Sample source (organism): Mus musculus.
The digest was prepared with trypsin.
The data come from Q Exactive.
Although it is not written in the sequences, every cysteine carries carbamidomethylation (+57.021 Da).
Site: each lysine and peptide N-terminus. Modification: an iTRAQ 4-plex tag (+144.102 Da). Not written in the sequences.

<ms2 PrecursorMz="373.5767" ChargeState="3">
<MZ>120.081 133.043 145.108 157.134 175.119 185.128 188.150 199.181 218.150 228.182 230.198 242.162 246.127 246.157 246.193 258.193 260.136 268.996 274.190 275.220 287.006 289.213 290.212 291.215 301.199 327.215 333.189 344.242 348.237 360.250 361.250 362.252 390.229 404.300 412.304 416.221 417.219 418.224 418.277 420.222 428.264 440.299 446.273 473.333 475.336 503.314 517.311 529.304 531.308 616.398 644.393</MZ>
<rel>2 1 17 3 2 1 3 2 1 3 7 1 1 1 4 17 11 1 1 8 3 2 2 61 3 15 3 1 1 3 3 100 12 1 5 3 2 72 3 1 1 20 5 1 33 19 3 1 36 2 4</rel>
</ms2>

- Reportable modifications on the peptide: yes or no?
  No, none to report.

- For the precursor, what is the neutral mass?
  1117.708 Da, which is the difference m/z − 1.00728 multiplied by 3.

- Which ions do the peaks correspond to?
  * 291.215 = y1
* 362.252 = y2
* 475.336 = y3
* 258.193 = b1
* 418.224 = b2
* 531.308 = b3
* 644.393 = b4
* 274.190 = y1-NH3
* 344.242 = y2-H2O
* 230.198 = a1
* 390.229 = a2
* 503.314 = a3
* 616.398 = a4
* 157.134 = int(IA-CO)
* 185.128 = int(IA)
* 133.043 = imm C(cam)
* 145.108 = tag ion

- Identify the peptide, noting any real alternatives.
  LCLIIAK - 0.99

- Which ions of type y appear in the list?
  y1, y2 and y3.

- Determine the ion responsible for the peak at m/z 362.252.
  The m/z 362.252 peak is y2, meaning the last 2 residues (AK), charge 1+.

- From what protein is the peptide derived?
  A-kinase anchor protein 3 (Akap3, O88987), residues 691 to 697.